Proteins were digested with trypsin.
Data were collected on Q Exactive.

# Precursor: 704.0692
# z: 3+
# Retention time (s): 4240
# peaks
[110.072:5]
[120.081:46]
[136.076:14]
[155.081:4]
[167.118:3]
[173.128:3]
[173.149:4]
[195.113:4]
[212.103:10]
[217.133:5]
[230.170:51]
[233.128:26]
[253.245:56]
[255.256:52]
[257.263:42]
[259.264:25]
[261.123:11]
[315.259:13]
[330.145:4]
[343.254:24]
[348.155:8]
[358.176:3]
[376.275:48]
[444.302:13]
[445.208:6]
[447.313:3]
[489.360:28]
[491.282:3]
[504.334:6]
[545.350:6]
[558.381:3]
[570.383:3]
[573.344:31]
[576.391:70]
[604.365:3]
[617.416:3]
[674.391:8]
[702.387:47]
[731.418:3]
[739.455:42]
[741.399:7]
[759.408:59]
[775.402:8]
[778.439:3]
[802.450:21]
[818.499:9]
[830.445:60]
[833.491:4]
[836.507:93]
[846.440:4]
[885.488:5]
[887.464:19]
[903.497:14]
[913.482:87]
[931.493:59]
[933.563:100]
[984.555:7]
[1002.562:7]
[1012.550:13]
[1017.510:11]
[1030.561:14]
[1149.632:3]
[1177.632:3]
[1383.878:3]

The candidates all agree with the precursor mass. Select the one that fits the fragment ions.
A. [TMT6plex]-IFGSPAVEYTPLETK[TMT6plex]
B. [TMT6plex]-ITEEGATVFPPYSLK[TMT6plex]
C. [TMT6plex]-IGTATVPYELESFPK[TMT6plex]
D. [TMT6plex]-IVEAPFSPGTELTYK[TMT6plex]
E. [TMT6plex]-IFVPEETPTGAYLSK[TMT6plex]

The peptide is [TMT6plex]-ITEEGATVFPPYSLK[TMT6plex] (B).

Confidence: almost certain
Peak assignments: 933.563 y(6), 836.507 y(5), 913.482 b(7)-H2O, 576.391 y(3), 830.445 b(6), 931.493 b(7), 759.408 b(5), 230.170 whole tag, 376.275 y(1), 702.387 b(4), 120.081 immonium F, 739.455 y(4), 573.344 b(3), 489.360 y(2), 233.128 int(PY-CO), 343.254 b(1), 802.450 a(6), 136.076 immonium Y, 1030.561 b(8), 903.497 a(7), 315.259 a(1), 444.302 b(2), 1012.550 b(8)-H2O, 261.123 int(PY), 818.499 y(5)-H2O, 348.155 int(PYS), 674.391 a(4), 741.399 b(5)-H2O, 1002.562 a(8), 545.350 a(3), 445.208 int(PPYS), 195.113 int(PP), 330.145 int(PYS-H2O), 358.176 int(PPY), 1149.632 a(9), 558.381 y(3)-H2O, 1177.632 b(9), 167.118 int(PP-CO), 731.418 a(5)